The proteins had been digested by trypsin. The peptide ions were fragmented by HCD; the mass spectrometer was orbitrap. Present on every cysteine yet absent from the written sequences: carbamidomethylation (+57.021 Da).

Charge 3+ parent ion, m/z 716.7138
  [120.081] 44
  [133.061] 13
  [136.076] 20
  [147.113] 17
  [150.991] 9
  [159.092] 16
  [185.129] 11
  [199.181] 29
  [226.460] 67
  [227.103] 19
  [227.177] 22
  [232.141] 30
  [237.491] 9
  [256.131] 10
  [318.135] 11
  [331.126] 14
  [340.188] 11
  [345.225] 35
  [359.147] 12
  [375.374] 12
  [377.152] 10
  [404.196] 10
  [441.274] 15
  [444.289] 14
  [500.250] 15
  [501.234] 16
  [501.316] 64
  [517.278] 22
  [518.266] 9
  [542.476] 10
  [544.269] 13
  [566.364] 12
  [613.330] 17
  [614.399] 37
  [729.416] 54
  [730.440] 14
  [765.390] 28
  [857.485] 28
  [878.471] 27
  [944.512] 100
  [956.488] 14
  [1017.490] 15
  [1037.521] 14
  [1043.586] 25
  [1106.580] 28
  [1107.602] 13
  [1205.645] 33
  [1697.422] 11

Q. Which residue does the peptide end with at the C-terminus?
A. Arginine, symbol R.

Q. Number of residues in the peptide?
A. Peptide length = 21 residues.

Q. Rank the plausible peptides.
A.
* LAFNAISTDTAVSQDLGVIGR	99%

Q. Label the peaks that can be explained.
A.
- 120.08: immonium F
- 185.13: b2
- 232.14: y2
- 331.13: internal SQD
- 345.23: y3
- 404.20: internal AFNA
- 444.29: y4
- 500.25: b5-17
- 501.32: y5
- 517.28: b5
- 613.33: b6-17
- 614.40: y6
- 857.49: y8
- 944.51: y9
- 1017.49: b10-17
- 1043.59: y10